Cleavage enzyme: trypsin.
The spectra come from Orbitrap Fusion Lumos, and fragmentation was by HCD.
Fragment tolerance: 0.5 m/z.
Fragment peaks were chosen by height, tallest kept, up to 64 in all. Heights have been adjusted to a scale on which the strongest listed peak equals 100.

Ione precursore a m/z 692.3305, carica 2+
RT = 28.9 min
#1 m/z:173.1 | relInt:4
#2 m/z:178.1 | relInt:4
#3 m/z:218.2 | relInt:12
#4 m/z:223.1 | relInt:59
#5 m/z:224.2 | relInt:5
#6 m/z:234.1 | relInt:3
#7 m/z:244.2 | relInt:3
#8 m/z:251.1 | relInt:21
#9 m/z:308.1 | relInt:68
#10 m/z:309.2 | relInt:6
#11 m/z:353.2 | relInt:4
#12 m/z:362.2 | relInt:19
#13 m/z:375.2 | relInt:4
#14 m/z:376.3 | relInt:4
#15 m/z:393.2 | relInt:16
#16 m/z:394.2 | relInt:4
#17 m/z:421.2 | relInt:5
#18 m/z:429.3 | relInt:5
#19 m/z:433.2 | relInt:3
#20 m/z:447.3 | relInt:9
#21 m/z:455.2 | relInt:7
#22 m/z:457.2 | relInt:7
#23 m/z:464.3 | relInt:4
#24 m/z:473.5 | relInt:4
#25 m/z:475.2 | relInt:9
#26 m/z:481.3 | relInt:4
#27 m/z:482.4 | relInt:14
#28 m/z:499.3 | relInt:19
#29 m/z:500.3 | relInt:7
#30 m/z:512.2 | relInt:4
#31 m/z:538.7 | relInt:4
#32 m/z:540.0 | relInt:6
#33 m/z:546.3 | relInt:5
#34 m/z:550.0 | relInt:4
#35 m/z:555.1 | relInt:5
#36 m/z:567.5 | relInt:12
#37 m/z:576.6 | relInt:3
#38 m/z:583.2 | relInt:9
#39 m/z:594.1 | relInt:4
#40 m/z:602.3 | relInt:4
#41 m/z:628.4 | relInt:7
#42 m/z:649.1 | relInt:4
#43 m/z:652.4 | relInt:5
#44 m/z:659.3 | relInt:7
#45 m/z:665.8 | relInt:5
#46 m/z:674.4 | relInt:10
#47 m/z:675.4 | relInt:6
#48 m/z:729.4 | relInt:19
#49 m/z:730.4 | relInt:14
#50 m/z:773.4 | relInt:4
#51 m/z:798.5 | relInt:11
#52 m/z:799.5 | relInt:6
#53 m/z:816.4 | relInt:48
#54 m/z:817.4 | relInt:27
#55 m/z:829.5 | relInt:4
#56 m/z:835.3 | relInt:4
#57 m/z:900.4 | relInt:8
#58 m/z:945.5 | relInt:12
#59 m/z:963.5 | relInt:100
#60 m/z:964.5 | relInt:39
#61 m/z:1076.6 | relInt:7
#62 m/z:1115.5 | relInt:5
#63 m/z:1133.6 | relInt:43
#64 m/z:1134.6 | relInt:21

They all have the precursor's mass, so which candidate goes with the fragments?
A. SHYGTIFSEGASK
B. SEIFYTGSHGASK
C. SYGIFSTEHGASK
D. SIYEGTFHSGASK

Option C. Matches (b and y ions) = 7 for A, 6 for B, 17 for C and 6 for D.

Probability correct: 0.99
Fragment matches:
| m/z | ion |
|---|---|
| 223.1 | a2 |
| 251.1 | b2 |
| 308.1 | b3 |
| 362.2 | y4 |
| 393.2 | a4 |
| 421.2 | b4 |
| 481.3 | y5-H2O |
| 482.4 | y9 2+ |
| 499.3 | y5 |
| 500.3 | y5 isotope |
| 567.5 | y11 2+ |
| 628.4 | y6 |
| 729.4 | y7 |
| 798.5 | y8-H2O |
| 816.4 | y8 |
| 817.4 | y8 isotope |
| 945.5 | y9-H2O |
| 963.5 | y9 |
| 964.5 | y9 isotope |
| 1076.6 | y10 |
| 1115.5 | y11-H2O |
| 1133.6 | y11 |
| 1134.6 | y11 isotope |